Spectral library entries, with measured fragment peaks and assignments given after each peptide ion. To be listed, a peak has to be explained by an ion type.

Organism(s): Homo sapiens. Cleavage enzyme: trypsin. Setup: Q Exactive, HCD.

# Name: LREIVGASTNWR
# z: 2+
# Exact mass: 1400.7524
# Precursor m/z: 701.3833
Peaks
[159.09, 55] = imm(W)
[175.12, 100] = y1
[253.17, 80] = b2-NH3
[270.19, 22] = b2
[382.21, 77] = b3-NH3
[399.23, 23] = b3
[692.37, 49] = precursor-H2O++
[692.88, 67] = precursor-NH3++
[739.45, 15] = b7
[791.38, 76] = y7
[890.45, 57] = y8
[1003.52, 44] = y9
[1132.56, 52] = y10
Conf.: 99%